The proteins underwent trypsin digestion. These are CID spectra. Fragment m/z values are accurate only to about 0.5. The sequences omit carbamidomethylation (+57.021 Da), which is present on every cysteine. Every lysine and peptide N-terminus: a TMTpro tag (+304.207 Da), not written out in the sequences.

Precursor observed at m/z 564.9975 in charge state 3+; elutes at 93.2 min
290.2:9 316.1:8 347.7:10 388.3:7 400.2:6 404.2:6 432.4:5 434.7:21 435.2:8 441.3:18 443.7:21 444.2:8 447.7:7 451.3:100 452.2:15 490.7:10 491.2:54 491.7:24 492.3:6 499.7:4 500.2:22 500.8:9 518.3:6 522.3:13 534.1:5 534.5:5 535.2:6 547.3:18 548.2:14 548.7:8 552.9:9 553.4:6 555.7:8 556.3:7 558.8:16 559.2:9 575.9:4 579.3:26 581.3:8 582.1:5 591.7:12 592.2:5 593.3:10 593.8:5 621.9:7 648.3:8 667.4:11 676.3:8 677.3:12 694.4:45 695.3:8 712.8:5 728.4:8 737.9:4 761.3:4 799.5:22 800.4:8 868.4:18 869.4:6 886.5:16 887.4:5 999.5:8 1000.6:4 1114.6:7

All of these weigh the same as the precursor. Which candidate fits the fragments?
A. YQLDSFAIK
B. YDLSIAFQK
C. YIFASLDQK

C = YIFASLDQK. Number of matched b and y ions: 4 for A, 6 for B and 13 for C.

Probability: 99%
Ion assignments: 451.3 -> y1 +K, 579.3 -> y2 +Q, 290.2 -> y2++, 694.4 -> y3 +D, 347.7 -> y3++, 404.2 -> y4++ +L, 447.7 -> y5++ +S, 581.3 -> b2 +YI, 728.4 -> b3 +F, 799.5 -> b4 +A, 400.2 -> b4++, 886.5 -> b5 +S, 443.7 -> b5++, 999.5 -> b6 +L, 500.2 -> b6++, 1114.6 -> b7 +D, 621.9 -> b8++ +Q, 676.3 -> y3-H2O, 677.3 -> y3-NH3, 868.4 -> b5-H2O, 434.7 -> b5-H2O++, 491.2 -> b6-H2O++, 553.4 -> a2, 559.2 -> p-H2O+++, 452.2 -> y1 13C, 695.3 -> y3 13C, 800.4 -> b4 13C, 869.4 -> b5-H2O 13C, 887.4 -> b5 13C, 1000.6 -> b6 13C